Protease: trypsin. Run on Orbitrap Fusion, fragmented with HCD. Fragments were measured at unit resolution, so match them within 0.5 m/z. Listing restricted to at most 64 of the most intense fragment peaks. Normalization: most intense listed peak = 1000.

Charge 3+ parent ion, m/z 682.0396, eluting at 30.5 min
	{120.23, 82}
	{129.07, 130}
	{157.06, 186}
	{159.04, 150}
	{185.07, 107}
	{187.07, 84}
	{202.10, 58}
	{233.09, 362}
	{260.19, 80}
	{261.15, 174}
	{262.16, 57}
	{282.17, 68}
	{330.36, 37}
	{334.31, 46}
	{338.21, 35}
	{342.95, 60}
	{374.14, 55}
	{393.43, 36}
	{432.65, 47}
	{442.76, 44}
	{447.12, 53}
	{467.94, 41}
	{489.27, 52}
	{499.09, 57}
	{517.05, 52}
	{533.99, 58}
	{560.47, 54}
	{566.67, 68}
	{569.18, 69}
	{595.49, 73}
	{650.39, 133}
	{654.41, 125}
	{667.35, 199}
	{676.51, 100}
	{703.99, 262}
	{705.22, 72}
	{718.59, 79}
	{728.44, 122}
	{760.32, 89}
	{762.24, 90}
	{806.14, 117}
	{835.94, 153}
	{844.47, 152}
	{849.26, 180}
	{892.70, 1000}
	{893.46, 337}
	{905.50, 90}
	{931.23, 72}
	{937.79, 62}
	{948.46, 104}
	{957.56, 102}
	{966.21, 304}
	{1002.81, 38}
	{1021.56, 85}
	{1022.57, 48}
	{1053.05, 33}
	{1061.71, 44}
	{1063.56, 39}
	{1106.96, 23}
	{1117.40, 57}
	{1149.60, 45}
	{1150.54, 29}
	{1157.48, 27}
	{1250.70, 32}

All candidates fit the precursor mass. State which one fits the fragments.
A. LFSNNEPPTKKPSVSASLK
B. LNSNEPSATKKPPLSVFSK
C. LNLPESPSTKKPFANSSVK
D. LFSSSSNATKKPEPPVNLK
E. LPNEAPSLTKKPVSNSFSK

LFSSSSNATKKPEPPVNLK, choice D. Looking at matched b and y ions, we get 6 for A, 3 for B, 5 for C, 16 for D and 4 for E.

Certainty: 99%
Fragment matches: 120.23 [immonium F]; 129.07 [y1-H2O+]; 233.09 [a2+]; 260.19 [y2+]; 261.15 [b2+]; 334.31 [y6++]; 374.14 [y3+]; 650.39 [y6-NH3+]; 667.35 [y6+]; 718.59 [y13++]; 762.24 [y14++]; 835.94 [b16++]; 849.26 [y16++]; 892.70 [y17++]; 966.21 [y18++]; 1021.56 [y9+]; 1022.57 [y9+ isotope]; 1149.60 [y10+]; 1150.54 [y10+ isotope]; 1250.70 [y11+]